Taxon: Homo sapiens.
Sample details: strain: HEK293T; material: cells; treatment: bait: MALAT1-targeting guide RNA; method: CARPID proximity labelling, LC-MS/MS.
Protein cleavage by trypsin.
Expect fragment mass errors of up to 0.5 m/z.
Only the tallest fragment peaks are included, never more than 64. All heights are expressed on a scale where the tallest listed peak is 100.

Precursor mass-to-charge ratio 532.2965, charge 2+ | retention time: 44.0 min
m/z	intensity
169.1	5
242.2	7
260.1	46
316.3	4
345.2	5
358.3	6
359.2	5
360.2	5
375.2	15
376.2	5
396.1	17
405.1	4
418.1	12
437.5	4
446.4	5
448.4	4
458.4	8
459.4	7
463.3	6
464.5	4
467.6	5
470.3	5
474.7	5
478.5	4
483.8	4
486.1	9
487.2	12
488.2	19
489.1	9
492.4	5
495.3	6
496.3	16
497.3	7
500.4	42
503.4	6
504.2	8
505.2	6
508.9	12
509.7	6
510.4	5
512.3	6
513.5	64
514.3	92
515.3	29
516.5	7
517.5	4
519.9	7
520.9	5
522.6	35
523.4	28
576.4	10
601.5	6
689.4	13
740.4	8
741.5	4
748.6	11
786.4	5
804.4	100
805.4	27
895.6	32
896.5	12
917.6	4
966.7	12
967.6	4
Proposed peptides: {"PAFM[+15.9949]LLDLK": 0.99}
Calculated mass: 1062.5784 Da; Mass error: +0.1 ppm; Explained intensity: 41%; Protein: Lipoamide acyltransferase component of branched-chain alpha-keto acid dehydrogenase complex, mitochondrial (DBT, P11182); Neutral mass: 1062.578 Da; Termini: one end was not made by the enzyme; Residues the ladder does not order: none
Fragment assignments:
169.1	5	b2+
242.2	7	y2-H2O+
260.1	46	y2+
316.3	4	b3+
345.2	5	?
358.3	6	y3-NH3+
359.2	5	?
360.2	5	?
375.2	15	y3+
376.2	5	y3+ 13C
396.1	17	?
405.1	4	?
418.1	12	?
437.5	4	?
446.4	5	?
448.4	4	y7++
458.4	8	?
459.4	7	?
463.3	6	b4+
464.5	4	?
467.6	5	?
470.3	5	y4-H2O+
474.7	5	?
478.5	4	?
483.8	4	y8++
486.1	9	?
487.2	12	?
488.2	19	y4+
489.1	9	?
492.4	5	?
495.3	6	?
496.3	16	?
497.3	7	?
500.4	42	?
503.4	6	?
504.2	8	?
505.2	6	?
508.9	12	?
509.7	6	?
510.4	5	?
512.3	6	?
513.5	64	?
514.3	92	?
515.3	29	?
516.5	7	?
517.5	4	?
519.9	7	?
520.9	5	?
522.6	35	?
523.4	28	?
576.4	10	b5+
601.5	6	y5+
689.4	13	b6+
740.4	8	?
741.5	4	?
748.6	11	y6+
786.4	5	b7-H2O+
804.4	100	b7+
805.4	27	b7+ 13C
895.6	32	y7+
896.5	12	y7+ 13C
917.6	4	b8+
966.7	12	y8+
967.6	4	y8+ 13C